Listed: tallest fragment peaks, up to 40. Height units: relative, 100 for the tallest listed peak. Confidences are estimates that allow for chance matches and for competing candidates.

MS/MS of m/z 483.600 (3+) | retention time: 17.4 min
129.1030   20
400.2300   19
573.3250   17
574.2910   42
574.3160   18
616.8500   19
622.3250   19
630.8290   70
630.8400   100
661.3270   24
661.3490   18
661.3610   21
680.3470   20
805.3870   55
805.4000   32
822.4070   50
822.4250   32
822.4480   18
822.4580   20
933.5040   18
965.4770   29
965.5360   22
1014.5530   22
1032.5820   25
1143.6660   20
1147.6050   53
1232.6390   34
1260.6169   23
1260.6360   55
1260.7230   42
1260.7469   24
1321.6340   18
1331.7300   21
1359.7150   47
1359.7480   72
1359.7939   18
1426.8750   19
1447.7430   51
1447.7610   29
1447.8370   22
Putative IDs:
* TRAAFNSGKVDIVA	0.99
Modifications: none | Chemical formula: C63H105N19O20 | Matched intensity: 33% | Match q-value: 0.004 | From protein: Glyceraldehyde-3-phosphate dehydrogenase (GAPDH, P04406) | Position in protein: 19-32 | Observed mass: 1447.778 Da
Fragment assignments:
  400.23 b(4)
  574.29 b(11)^2
  622.33 b(12)-17^2
  630.84 b(12)^2
  661.35 b(6)
  805.40 b(8)
  933.50 b(9)
  1014.55 b(10)-18
  1032.58 b(10)
  1147.61 b(11)
  1359.75 b(13)

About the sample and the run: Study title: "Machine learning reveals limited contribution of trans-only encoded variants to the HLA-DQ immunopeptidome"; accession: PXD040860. The sample analysed here came from Homo sapiens. Sample conditions: run type: fraction series; strain: IHW09043; material: HLA-homozygous B lymphoblastoid cells; medium: RPMI with 15% fetal bovine serum and sodium pyruvate; extract: HLA-DQ-bound peptides (SPVL3 antibody affinity eluate); fraction: RP-HPLC fraction 19. The samples were not digested with a protease. Spectra from TripleTOF 5600.